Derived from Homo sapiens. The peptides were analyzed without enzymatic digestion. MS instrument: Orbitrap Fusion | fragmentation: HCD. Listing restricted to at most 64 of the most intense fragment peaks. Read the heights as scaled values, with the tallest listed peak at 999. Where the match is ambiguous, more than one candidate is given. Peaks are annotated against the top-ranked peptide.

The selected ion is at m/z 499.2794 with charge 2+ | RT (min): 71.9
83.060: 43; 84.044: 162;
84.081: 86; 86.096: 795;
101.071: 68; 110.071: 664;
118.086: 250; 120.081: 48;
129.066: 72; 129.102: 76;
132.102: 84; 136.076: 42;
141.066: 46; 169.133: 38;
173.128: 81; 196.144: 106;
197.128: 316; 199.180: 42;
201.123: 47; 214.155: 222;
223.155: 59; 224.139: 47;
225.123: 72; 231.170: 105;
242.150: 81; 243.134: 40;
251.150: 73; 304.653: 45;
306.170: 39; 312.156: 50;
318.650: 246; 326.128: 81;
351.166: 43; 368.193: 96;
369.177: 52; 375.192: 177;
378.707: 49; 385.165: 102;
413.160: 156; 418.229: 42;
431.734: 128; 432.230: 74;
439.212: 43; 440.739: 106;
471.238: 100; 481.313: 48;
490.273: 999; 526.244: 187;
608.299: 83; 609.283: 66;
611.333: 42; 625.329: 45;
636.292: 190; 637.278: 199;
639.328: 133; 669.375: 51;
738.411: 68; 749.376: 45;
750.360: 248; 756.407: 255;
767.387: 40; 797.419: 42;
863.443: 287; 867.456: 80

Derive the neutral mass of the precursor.
Subtract 1.00728 from the m/z and multiply the result by 2: 996.544 Da.

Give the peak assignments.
{"immonium Q-17": 84.044, "immonium L/I": 86.096, "a(1)": 101.071, "immonium H": 110.071, "y(1)": 118.086, "int(LS-28)": 173.128, "int(LS)": 201.123, "a(2)": 214.155, "int(HL-28)": 223.155, "b(2)-18": 224.139, "b(2)-17": 225.123, "y(2)": 231.170, "b(2)": 242.150, "int(HL)": 251.150, "b(3)-17": 312.156, "b(6)-18^2": 318.650, "int(GMH)": 326.128, "b(4)-18": 368.193, "b(4)-17": 369.177, "b(7)-18^2": 375.192, "y(7)^2": 378.707, "int(SGMH)": 413.160, "b(8)-18^2": 431.734, "b(8)-17^2": 432.230, "int(GMHL)": 439.212, "b(8)^2": 440.739, "y(4)": 481.313, "p-18^2": 490.273, "b(6)-18": 636.292, "b(6)-17": 637.278, "y(6)": 669.375, "b(7)-18": 749.376, "b(7)-17": 750.360, "y(7)": 756.407, "b(7)": 767.387, "b(8)-17": 863.443}

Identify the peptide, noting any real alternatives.
- QLSGMHLLV (99%)